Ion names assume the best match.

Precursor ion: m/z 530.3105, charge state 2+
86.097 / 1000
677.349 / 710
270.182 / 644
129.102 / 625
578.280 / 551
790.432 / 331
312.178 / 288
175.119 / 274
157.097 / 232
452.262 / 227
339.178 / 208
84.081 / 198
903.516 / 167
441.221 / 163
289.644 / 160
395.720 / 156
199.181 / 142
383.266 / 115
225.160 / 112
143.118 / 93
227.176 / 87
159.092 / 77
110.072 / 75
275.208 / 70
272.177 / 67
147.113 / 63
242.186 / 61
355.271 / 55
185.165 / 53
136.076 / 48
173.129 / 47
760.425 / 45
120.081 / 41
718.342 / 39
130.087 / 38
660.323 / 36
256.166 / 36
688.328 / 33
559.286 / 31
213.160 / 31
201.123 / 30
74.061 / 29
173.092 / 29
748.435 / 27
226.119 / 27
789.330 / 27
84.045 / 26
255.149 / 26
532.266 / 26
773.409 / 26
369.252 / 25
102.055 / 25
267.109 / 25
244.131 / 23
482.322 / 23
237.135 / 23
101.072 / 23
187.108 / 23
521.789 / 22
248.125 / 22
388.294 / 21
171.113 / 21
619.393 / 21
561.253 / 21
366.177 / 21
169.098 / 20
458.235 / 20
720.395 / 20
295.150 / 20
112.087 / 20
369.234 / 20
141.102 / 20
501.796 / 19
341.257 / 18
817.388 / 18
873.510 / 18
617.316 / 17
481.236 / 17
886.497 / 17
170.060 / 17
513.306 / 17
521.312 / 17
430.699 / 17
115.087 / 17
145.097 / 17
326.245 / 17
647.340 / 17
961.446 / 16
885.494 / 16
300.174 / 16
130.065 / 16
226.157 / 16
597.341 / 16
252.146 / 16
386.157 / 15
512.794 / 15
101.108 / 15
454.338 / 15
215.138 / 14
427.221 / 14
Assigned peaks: {"84.045": "imm E-18", "86.097": "imm L/I", "102.055": "imm E", "110.072": "imm H", "112.087": "imm R-17", "129.102": "a2", "157.097": "b2", "175.119": "y1", "185.165": "internal VL-28", "199.181": "internal LI-28", "213.160": "internal VL", "227.176": "internal LI", "237.135": "internal VH", "242.186": "a3", "267.109": "internal HE", "270.182": "b3", "289.644": "y4^2+", "295.150": "y2-17", "312.178": "y2", "326.245": "internal VLI", "339.178": "y5^2+", "355.271": "a4", "366.177": "internal VHE", "383.266": "b4", "395.720": "y6^2+", "441.221": "y3", "452.262": "y7^2+", "501.796": "y8^2+", "521.789": "p-17^2+", "561.253": "y4-17", "578.280": "y4", "619.393": "b6", "660.323": "y5-17", "677.349": "y5", "748.435": "b7", "773.409": "y6-17", "790.432": "y6", "885.494": "b8", "886.497": "y7-17", "903.516": "y7"}
Proposed peptides:
1. GVLIVHEHR - firm, 99%
Modified residues: none | Elemental formula: C47H78N16O12 | Matched intensity: 78% | Protein: Cleavage and polyadenylation specificity factor subunit 5 (NUDT21, O43809) | Position in protein: 82-90 | Organism: Homo sapiens | Precursor neutral mass: 1058.606 Da | Peptide ends: one end was not made by the enzyme | Order not fixed by the main ion series: none

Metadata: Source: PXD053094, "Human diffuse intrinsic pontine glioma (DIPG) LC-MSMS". The sample is from Homo sapiens. Experimental condition: material: anti-Flag immunoprecipitate from whole-cell lysate; extract: Flag affinity pull-down, SDS-PAGE gel bands. enzyme=trypsin. Fragment spectra were generated by HCD and measured on Q Exactive HF.